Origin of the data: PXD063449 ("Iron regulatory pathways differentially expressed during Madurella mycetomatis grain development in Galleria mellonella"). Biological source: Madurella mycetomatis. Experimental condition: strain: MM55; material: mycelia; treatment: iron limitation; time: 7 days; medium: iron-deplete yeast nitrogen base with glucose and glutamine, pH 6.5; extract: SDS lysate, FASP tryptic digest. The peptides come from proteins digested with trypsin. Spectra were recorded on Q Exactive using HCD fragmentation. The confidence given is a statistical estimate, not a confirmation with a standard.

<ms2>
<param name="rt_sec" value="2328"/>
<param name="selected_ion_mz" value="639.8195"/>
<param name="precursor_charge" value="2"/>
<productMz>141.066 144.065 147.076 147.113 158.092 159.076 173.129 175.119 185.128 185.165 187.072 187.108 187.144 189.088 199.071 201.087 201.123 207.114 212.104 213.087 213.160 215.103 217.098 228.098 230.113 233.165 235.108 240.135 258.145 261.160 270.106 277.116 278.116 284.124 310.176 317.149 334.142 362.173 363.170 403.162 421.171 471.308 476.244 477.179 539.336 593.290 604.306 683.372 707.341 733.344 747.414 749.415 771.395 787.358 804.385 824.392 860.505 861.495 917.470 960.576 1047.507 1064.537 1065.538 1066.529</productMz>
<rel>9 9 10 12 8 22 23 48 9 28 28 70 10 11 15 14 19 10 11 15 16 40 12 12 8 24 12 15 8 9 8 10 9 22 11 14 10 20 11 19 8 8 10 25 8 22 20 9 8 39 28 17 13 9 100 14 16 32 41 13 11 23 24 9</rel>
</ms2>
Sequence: DVFLAEQTAER
Match confidence: almost certain, 99%
Mods: none; Theoretical neutral mass: 1277.6252 Da; Intensity explained: 39%; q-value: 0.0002; Protein: Fatty acid synthase subunit alpha (MMYC01_208575, A0A175W1B6); Protein's organism: Madurella mycetomatis; Precursor neutral mass: 1277.624 Da; Peptide ends: one end was not made by the enzyme
Annotation:
y_7 804.39
a_2 187.11
y_1 175.12
y_8 917.47
b_2 215.10
y_6 733.34
y_9 13C 1065.54
y_9 1064.54
y_5 604.31
b_3 362.17
y_9-NH3 1047.51
y_4 476.24
y_7-NH3 787.36
y_1-NH3 158.09